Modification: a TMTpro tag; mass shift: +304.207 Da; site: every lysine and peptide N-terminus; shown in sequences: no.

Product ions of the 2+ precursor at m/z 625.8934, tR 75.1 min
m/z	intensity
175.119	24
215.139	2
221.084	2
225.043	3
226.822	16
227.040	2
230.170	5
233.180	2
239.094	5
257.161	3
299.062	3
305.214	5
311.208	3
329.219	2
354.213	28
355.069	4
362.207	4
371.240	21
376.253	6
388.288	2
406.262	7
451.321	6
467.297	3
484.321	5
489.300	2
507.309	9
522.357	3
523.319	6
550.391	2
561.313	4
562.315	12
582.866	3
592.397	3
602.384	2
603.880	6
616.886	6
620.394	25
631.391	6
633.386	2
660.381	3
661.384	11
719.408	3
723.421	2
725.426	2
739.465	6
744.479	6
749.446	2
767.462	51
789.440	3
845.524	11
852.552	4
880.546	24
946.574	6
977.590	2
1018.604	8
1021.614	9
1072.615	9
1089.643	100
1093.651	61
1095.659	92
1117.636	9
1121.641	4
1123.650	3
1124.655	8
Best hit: TTLFIPVR [0.99]
Precursor error: +0.3 ppm | Intensity explained: 37% | Cleavages seen: 7 of 7 | Residues the ladder does not order: none
Peak labels:
y1: 175.12
y2-17: 257.16
cleaved tag: 305.21
y3-17: 354.21
int. TLF: 362.21
y3: 371.24
b1: 406.26
y4-17: 467.30
y4: 484.32
b2-18: 489.30
b2: 507.31
a3: 592.40
b3-18: 602.38
p-18^2+: 616.89
b3: 620.39
y5: 631.39
a4: 739.47
y6: 744.48
b4-18: 749.45
b4: 767.46
y7: 845.52
a5: 852.55
b5: 880.55
b6: 977.59

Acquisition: Digestion of the proteins employed trypsin. Data acquired on Orbitrap Fusion Lumos.